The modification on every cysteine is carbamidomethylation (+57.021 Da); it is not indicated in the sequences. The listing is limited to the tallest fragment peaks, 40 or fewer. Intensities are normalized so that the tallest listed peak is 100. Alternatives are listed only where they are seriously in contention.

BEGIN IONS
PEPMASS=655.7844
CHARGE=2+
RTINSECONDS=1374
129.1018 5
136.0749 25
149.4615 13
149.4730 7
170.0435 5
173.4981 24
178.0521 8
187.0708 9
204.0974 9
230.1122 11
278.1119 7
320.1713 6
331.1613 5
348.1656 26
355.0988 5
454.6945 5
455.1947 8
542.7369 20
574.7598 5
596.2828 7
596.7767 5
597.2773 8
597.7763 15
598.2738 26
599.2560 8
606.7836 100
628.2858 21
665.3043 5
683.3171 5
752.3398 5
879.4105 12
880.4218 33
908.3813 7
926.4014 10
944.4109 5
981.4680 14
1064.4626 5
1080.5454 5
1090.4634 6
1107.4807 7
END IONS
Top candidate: TGHGGSVSSSSYNA (0.90)
Explained intensity: 17% | Bonds covered: 4 of 13 | Taxon: Mus musculus | Neutral mass: 1309.554 Da | Cleavage: one end was not made by the enzyme | Order not shown by the fragments: T1-V7, N13-A14
Peak labels:
204.0974	y2
596.2828	b7
683.3171	b8
944.4109	b11
1107.4807	b12
187.0708	y2-NH3
665.3043	b8-H2O
752.3398	b9-H2O
926.4014	b11-H2O
136.0749	imm Y

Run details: The sample was sourced from Mus musculus. Proteins were subjected to digestion with trypsin. Peptides were fragmented with HCD and the spectra were recorded on Orbitrap Fusion Lumos.